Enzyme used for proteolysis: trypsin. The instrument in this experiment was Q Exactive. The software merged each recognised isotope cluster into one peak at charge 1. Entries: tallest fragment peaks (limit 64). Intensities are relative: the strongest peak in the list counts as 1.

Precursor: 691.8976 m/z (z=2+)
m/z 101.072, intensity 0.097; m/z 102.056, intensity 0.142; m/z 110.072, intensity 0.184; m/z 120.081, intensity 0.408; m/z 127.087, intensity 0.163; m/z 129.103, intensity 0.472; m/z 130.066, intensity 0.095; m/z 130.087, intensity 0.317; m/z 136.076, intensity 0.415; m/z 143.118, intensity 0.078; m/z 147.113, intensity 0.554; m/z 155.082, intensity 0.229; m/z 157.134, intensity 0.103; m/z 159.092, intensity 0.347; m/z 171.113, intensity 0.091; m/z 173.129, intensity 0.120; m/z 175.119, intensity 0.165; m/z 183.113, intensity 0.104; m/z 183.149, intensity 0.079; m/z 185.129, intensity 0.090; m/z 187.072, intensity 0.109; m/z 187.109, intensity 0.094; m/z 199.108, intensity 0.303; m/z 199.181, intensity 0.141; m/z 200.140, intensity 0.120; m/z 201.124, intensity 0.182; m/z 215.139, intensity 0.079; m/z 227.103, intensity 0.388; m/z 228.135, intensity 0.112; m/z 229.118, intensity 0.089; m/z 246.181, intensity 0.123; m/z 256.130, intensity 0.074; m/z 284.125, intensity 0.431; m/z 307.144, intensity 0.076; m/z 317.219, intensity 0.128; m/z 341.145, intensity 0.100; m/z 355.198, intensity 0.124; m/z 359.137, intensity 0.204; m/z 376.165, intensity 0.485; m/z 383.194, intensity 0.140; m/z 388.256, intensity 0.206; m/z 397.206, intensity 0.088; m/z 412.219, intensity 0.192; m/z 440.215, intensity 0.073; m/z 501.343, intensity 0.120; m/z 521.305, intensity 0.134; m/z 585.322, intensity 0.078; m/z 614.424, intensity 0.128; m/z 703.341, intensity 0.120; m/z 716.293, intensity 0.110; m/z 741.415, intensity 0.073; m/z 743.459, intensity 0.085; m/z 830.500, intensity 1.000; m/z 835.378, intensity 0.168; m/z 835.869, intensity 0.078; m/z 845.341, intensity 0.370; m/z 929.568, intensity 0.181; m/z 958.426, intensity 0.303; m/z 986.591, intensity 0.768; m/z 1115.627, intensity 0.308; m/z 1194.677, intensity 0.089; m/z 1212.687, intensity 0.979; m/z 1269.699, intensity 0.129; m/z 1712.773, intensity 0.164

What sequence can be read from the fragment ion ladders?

In neutral form, the 2+ precursor at m/z 691.8976 has a mass of 1381.781 Da.

y fragments, read from the C-terminus, starting with one water and one proton (19.018):
y1 147.113: +128.095 = K
y2 246.181: +99.068 = V
y3 317.219: +71.038 = A
y4 388.256: +71.037 = A
y5 501.343: +113.087 = L/I
y6 614.424: +113.081 = L/I
y8 830.500: +216.076 = a gap that may be D + T, or E + S (this step gives no order)
y9 929.568: +99.068 = V
y10 986.591: +57.023 = G
y11 1115.627: +129.036 = E
y12 1212.687: +97.060 = P
y13 1269.699: +57.012 = G
Interval from the last y ion to the full peptide (MH+): 113.09 = L/I

b fragments, read from the N-terminus, starting with one proton (1.007):
b2 171.113: +170.106 = a gap that may be A + V, or G + L/I (this step gives no order)
b4 397.206: +226.093 = a gap that may be E + P (this step gives no order)

That gives LGPEGV<gap 216.076>LLAAVK; these steps do not settle the rest. L stands for leucine or isoleucine, which have the same mass.

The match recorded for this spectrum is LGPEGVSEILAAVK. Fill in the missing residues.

SE accounts for the 216.076 gap (calc. 216.075).
Calculated mass 1381.782 Da; observed 1381.781 Da.

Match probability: 99%
Peak annotations: [(102.056, "Imm-E"), (129.103, "y1-18"), (130.087, "y1-17"), (143.118, "a2"), (147.113, "y1"), (171.113, "b2"), (246.181, "y2"), (284.125, "int. GPE"), (317.219, "y3"), (341.145, "int. GPEG"), (383.194, "int. PEGV"), (388.256, "y4"), (397.206, "b4"), (501.343, "y5"), (614.424, "y6"), (830.500, "y8"), (929.568, "y9"), (986.591, "y10"), (1115.627, "y11"), (1194.677, "y12-18"), (1212.687, "y12"), (1269.699, "y13")]